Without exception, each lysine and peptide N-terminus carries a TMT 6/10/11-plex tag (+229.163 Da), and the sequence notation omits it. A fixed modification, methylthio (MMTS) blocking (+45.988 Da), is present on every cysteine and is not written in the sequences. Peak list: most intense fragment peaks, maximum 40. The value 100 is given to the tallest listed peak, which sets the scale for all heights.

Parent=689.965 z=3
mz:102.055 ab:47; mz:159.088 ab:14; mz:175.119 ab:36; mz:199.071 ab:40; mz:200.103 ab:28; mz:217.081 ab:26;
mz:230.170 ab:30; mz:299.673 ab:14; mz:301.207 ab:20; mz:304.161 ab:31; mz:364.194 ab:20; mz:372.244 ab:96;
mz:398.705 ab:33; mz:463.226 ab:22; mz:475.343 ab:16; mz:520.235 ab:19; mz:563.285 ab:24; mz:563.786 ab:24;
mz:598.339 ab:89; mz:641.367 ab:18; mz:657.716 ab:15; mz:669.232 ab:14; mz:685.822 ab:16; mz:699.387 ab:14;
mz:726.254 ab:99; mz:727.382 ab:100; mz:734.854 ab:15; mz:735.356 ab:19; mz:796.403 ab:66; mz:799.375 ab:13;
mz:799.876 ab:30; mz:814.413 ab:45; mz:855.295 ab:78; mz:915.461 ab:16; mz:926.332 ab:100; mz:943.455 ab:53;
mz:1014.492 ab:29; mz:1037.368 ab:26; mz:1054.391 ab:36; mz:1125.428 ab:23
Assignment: AAPEESEAQAEGCSEER, probability 99%
Theoretical neutral mass: 2066.8724 Da
Bonds covered: 14 of 16
From protein: H/ACA ribonucleoprotein complex subunit 2 (Nhp2, Q9CRB2)
Position in protein: 6-22
Protein's organism: Mus musculus
Measured neutral mass: 2066.873 Da
Order not shown by the fragments: P3-E4, S14-E15
Interpreted peaks:
y1 +R: 175.12
y2 +E: 304.16
y4 +SE: 520.24
y5 +C: 669.23
y6 +G: 726.25
y7 +E: 855.30
y8 +A: 926.33
y9 +Q: 1054.39
y10 +A: 1125.43
b1 +A: 301.21
b2 +A: 372.24
b4 +PE: 598.34
b5 +E: 727.38
b6 +S: 814.41
b7 +E: 943.46
b8 +A: 1014.49
y9-NH3: 1037.37
b6-H2O: 796.40
a5: 699.39
a7: 915.46
internal-ES-H2O: 199.07
internal-AQ: 200.10
internal-ES: 217.08
imm(E): 102.06
tag ion: 230.17

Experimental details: Material from Mus musculus was analysed. Sample conditions: strain: C57BL/6J; material: quadriceps muscle; extract: TiO2 phosphopeptide enrichment (acetyl-lysine flow-through); sex: female; mixed groups: young, aged, aged + Corylin, pooled reference. Protease used: trypsin. The instrument was Orbitrap Fusion Lumos.